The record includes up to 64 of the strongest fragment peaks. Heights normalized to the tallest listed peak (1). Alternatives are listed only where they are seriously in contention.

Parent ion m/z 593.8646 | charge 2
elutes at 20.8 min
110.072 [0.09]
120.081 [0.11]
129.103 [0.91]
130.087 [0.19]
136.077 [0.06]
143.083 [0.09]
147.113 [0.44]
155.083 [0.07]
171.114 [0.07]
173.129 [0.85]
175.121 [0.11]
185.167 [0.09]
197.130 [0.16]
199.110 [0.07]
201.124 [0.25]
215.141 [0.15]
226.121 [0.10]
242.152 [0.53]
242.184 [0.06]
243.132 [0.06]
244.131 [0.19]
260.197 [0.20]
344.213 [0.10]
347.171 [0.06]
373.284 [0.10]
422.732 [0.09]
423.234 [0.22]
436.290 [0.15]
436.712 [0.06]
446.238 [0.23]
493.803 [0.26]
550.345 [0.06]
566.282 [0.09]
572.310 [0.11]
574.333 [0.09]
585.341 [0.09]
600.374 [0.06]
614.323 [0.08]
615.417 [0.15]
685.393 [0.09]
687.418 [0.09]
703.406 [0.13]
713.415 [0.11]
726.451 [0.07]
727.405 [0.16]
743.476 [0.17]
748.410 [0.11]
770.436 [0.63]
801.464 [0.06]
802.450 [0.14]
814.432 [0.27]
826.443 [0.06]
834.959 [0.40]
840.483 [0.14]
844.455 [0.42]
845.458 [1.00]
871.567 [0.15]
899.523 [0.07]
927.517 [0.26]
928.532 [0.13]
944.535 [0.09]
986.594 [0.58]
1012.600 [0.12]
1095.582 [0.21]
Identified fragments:
147.11: y1
260.20: y2
373.28: y3
615.42: y5
743.48: y6
871.57: y7
436.29: y7 2+
986.59: y8
493.80: y8 2+
550.35: y9 2+
201.12: b2
572.31: b5
685.39: b6
814.43: b7
927.52: b8
129.10: y1-H2O
130.09: y1-NH3
726.45: y6-NH3
173.13: a2
899.52: a8
585.34: parent-NH3 2+
Candidates, best first:
1) SIDKQLEIIK: probable, 90%
Modified residues: none; Chemical formula: C53H95N13O17; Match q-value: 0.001; From protein: Tyrosine--tRNA ligase (tyrS, A0A1M6F513); Termini: one end was not made by the enzyme

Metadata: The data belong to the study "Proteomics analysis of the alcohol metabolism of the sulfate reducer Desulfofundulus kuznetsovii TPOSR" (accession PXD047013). Taxonomy: Desulfofundulus sp. TPOSR. Sample conditions: strain: TPOSR (DSM 110707); genome: GCF_011393055.1; material: cells; treatment: methanol (20 mM) as electron donor; time: mid-exponential phase. Enzymatic digestion was performed using trypsin. Instrument: Orbitrap Exploris 480, HCD.